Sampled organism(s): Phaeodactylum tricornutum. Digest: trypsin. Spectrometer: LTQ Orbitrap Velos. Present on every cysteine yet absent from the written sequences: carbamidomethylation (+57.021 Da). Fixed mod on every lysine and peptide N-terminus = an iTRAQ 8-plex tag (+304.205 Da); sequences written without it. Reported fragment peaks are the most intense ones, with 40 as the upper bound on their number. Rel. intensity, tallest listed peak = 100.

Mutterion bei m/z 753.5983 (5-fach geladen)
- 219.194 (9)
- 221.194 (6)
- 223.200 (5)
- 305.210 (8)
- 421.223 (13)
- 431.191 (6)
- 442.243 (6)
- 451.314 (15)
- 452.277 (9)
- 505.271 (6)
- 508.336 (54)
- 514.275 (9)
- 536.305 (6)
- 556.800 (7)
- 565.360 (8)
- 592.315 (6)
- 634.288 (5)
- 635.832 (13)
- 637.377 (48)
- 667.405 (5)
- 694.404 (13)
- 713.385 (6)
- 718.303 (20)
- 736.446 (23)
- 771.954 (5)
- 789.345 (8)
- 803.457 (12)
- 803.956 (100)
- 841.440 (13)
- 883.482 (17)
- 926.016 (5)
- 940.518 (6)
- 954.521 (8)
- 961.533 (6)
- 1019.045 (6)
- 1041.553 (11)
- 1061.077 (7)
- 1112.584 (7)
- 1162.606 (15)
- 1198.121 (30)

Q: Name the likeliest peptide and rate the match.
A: FLEM[Oxidation]VSFKPFADTADAVSAASAM[Oxidation]VEGK (99%)

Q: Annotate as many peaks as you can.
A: [(451.314, "y1+"), (508.336, "y2+"), (637.377, "y3+"), (736.446, "y4+"), (883.482, "y5+"), (442.243, "y5++"), (954.521, "y6+"), (1041.553, "y7+"), (1112.584, "y8+"), (556.800, "y8++"), (592.315, "y9++"), (635.832, "y10++"), (452.277, "b1+"), (565.360, "b2+"), (694.404, "b3+"), (841.440, "b4+"), (940.518, "b5+"), (803.956, "b8++"), (926.016, "b10++"), (961.533, "b11++"), (1019.045, "b12++"), (1162.606, "b15++"), (1198.121, "b16++"), (431.191, "int(PFAD)"), (667.405, "int(SFK)"), (305.210, "whole tag")]